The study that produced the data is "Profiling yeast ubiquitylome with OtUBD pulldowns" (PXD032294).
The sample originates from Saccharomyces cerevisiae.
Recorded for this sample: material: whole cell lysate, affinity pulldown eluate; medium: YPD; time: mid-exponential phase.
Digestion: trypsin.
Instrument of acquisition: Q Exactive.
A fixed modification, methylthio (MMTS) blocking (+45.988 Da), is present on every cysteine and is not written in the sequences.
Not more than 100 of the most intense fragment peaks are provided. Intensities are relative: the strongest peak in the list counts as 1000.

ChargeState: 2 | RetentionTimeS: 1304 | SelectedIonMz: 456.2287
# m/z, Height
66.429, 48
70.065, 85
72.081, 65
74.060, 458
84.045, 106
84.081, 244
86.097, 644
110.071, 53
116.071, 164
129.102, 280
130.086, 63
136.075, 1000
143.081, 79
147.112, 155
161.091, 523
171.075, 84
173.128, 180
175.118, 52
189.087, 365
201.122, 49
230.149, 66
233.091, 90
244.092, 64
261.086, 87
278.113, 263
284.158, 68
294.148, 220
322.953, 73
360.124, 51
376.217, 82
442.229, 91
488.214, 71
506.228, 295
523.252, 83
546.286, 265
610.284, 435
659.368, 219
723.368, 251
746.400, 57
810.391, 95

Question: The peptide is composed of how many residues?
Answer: A total of 8 residues.

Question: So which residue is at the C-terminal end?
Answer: Residue: lysine (K).

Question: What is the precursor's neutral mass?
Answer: Take the m/z, subtract 1.00728, multiply what remains by 2, and you get 910.443 Da.

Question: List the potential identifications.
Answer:
- TSLSM[Oxidation]TQK, 0.99

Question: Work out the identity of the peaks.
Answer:
74.060 → a1
84.045 → Imm-Q-17
84.081 → Imm-K-17
86.097 → Imm-L/I
129.102 → y1-18
130.086 → y1-17
147.112 → y1
161.091 → a2
171.075 → b2-18
173.128 → int. SL-28
189.087 → b2
201.122 → int. SL
284.158 → b3-18
376.217 → y3
506.228 → y4-17
523.252 → y4
546.286 → y5-64
610.284 → y5
659.368 → y6-64
723.368 → y6
746.400 → y7-64

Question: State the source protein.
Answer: Efficient mitochondria targeting-associated protein 19 (EMA19, Q12155), residues 134 to 141.

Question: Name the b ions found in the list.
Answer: b2.

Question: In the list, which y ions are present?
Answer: y1, y3, y4, y5 and y6.

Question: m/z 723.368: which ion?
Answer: The peak at m/z 723.368 is y6: the last 6 residues (LSMTQK), charge 1+.